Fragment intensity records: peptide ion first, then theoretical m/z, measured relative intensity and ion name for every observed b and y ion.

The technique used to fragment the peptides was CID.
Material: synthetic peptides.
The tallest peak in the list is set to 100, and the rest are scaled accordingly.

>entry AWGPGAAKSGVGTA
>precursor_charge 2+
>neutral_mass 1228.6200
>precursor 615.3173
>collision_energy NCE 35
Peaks
  1158.590 0.1 [y13]
  1140.580 0.4 [b13]
  1039.532 2.4 [b12]
  982.510 9.0 [b11]
  972.511 22.2 [y12]
  915.489 15.9 [y11]
  883.442 3.0 [b10]
  826.421 3.4 [b9]
  818.437 4.4 [y10]
  761.415 5.5 [y9]
  739.389 5.0 [b8]
  690.378 23.5 [y8]
  619.341 2.7 [y7]
  611.294 0.1 [b7]
  579.799 21.1 [y13++]
  570.793 100.0 [b13++]
  540.257 22.2 [b6]
  520.270 10.2 [b12++]
  491.759 11.8 [b11++]
  491.246 11.8 [y6]
  486.759 44.2 [y12++]
  469.219 7.8 [b5]
  458.248 25.4 [y11++]
  442.225 8.7 [b10++]
  412.198 4.9 [b4]
  409.722 1.3 [y10++]
  404.214 1.6 [y5]
  381.211 1.8 [y9++]
  370.198 1.1 [b8++]
  347.193 0.8 [y4]
  315.145 5.6 [b3]
  310.174 0.7 [y7++]
  258.124 7.3 [b2]
  248.124 2.1 [y3]
  191.103 1.2 [y2]

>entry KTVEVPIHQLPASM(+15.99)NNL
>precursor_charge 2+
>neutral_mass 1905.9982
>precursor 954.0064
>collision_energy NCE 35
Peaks
  904.525 29.4 [b8]
  889.959 8.6 [y16++]
  888.459 39.5 [b16++]
  875.429 26.8 [y8]
  839.435 2.8 [y15++]
  831.438 15.6 [b15++]
  774.416 7.2 [b14++]
  767.466 24.7 [b7]
  762.345 100.0 [y7]
  725.380 2.2 [y13++]
  700.898 1.3 [b13++]
  675.845 2.9 [y12++]
  665.292 1.5 [y6]
  657.382 1.8 [b12++]
  654.382 0.9 [b6]
  627.319 0.4 [y11++]
  594.255 6.3 [y5]
  573.338 0.6 [b10++]
  557.329 31.4 [b5]
  507.223 1.9 [y4]
  458.261 3.9 [b4]
  360.188 1.3 [y3]
  329.218 1.8 [b3]

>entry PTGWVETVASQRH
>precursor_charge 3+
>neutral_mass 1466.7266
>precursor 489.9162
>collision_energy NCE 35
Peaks
  1028.505 0.4 [b10]
  1026.533 0.2 [y9]
  941.473 2.6 [b9]
  927.464 3.2 [y8]
  870.436 7.1 [b8]
  798.422 7.1 [y7]
  771.367 18.0 [b7]
  697.374 16.4 [y6]
  685.844 100.0 [y12++]
  670.320 21.4 [b6]
  656.836 34.8 [b12++]
  635.320 96.2 [y11++]
  606.810 24.1 [y10++]
  598.306 79.1 [y5]
  541.277 8.6 [b5]
  527.268 48.0 [y4]
  513.770 16.9 [y9++]
  464.236 17.4 [y8++]
  442.208 16.9 [b4]
  440.236 13.6 [y3]
  399.714 21.9 [y7++]
  349.191 11.3 [y6++]
  312.178 7.5 [y2]
  299.656 21.6 [y5++]
  264.138 7.0 [y4++]
  256.129 2.1 [b3]
  220.622 1.2 [y3++]
  199.108 11.9 [b2]
  156.077 12.8 [y1]

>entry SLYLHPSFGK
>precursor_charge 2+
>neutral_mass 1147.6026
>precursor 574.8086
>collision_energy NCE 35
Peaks
  1061.578 0.1 [y9]
  1002.504 4.6 [b9]
  948.494 46.4 [y8]
  945.483 4.0 [b8]
  798.414 3.0 [b7]
  785.430 44.5 [y7]
  711.382 1.3 [b6]
  672.346 70.3 [y6]
  614.330 39.1 [b5]
  535.287 89.6 [y5]
  531.293 5.2 [y9++]
  477.271 7.9 [b4]
  474.751 100.0 [y8++]
  438.235 9.5 [y4]
  393.219 3.5 [y7++]
  364.187 35.5 [b3]
  351.203 3.7 [y3]
  336.677 11.6 [y6++]
  268.147 0.2 [y5++]
  204.134 2.1 [y2]
  201.123 7.1 [b2]